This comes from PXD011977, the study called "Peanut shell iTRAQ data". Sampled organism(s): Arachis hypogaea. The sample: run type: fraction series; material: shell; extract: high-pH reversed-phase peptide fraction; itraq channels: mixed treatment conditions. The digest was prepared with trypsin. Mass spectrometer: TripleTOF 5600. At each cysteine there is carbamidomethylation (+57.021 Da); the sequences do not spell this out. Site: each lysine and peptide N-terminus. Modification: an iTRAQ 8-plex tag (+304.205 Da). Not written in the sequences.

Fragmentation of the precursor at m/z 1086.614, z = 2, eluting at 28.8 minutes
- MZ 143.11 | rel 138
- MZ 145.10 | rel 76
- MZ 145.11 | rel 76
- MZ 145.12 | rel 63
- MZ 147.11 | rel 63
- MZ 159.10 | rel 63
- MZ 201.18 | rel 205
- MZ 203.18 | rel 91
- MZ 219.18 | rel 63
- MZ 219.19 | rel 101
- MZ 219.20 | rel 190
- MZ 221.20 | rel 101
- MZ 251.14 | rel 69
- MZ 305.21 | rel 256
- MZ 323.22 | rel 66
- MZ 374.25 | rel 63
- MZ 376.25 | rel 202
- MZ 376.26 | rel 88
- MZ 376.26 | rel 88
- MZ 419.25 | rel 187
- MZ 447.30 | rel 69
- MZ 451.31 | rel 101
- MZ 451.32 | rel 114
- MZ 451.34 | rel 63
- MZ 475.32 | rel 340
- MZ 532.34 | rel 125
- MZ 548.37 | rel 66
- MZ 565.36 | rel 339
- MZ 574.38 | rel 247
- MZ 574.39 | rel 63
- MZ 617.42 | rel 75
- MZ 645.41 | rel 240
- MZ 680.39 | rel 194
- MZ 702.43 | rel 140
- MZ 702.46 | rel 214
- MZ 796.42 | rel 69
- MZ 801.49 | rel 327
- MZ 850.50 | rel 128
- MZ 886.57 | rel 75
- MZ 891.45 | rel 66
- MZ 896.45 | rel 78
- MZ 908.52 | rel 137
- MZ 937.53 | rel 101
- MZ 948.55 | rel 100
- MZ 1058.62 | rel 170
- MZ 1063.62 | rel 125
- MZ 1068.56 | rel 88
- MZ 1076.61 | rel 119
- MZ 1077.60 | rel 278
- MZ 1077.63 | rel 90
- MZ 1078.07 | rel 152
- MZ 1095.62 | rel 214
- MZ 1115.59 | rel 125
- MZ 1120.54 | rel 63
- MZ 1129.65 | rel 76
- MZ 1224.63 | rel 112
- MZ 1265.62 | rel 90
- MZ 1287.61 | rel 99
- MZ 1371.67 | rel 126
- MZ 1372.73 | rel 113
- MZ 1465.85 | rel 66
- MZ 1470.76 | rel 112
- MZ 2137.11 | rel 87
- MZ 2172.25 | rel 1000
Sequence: AVVQVFEGTSGIDNK
Assignment confidence: 0.99
Other contenders: none close
Elemental formula: C82[13C]14H158N24[15N]2O30
Theoretical neutral mass: 2171.2048 Da
Explained intensity: 25%
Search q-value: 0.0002
Neutral mass: 2171.213 Da
Assignments:
  376.25 b1
  451.32 y1
  475.32 b2
  565.36 y2
  574.39 b3
  680.39 y3
  702.46 b4
  850.50 y5
  937.53 y6
  1077.60 parent-H2O++
  1077.63 b7
  1224.63 y9
  1470.76 y11